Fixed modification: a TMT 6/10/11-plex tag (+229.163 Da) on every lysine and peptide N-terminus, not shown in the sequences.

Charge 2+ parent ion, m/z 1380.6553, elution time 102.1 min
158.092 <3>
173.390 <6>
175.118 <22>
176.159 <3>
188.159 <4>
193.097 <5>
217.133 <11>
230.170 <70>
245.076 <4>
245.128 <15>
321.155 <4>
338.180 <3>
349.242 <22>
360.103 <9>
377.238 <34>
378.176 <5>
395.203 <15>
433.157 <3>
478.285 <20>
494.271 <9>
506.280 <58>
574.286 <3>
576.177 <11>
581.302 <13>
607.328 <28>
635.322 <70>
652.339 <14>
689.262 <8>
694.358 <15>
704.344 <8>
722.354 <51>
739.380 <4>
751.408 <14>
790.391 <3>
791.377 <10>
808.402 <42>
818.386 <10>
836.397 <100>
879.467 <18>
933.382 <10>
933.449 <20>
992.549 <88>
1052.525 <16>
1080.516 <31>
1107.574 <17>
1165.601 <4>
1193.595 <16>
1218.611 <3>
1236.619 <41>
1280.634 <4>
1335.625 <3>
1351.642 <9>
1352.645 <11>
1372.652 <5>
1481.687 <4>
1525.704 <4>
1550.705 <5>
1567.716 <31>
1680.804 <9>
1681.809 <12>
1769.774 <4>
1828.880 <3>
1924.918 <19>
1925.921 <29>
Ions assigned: 158.092 (y1-NH3) | 175.118 (y1) | 217.133 (internal PF-CO) | 230.170 (cleaved tag) | 245.076 (internal ED) | 245.128 (internal PF) | 321.155 (y2-NH3) | 338.180 (y2) | 349.242 (a1) | 360.103 (internal DED) | 377.238 (b1) | 378.176 (y3-NH3) | 395.203 (y3) | 478.285 (a2) | 494.271 (y4) | 506.280 (b2) | 574.286 (internal PFISE) | 581.302 (y5) | 607.328 (a3) | 635.322 (b3) | 652.339 (y6) | 694.358 (a4) | 704.344 (b4-H2O) | 722.354 (b4) | 751.408 (y7) | 808.402 (a5) | 818.386 (b5-H2O) | 836.397 (b5) | 879.467 (y8) | 933.449 (b6) | 992.549 (y9) | 1052.525 (a7) | 1080.516 (b7) | 1107.574 (y10) | 1165.601 (a8) | 1193.595 (b8) | 1218.611 (y11-H2O) | 1236.619 (y11) | 1280.634 (b9) | 1351.642 (y12) | 1352.645 (y12 isotope) | 1550.705 (y14-NH3) | 1567.716 (y14) | 1680.804 (y15) | 1681.809 (y15 isotope) | 1924.918 (y17) | 1925.921 (y17 isotope)
Hits: {"FEESNPFISEDEDIQVASVGYR": "firm"}
Elemental formula: C119[13C]4H183N28[15N]O43
Precursor error: -6.1 ppm
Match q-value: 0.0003
From protein: Eukaryotic translation initiation factor 3 subunit D-1 (eIF3d1, Q9VCK0)
Stretches of unproven order: none

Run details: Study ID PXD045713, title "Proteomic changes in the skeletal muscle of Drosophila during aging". The material is from Drosophila melanogaster. Recorded for this sample: run type: fraction series; strain: w1118; material: thorax (skeletal muscle), male; mixed conditions: age 1 week and 8 weeks; fraction: 4. The protease used was trypsin. Fragment spectra were generated by HCD and measured on Orbitrap Fusion.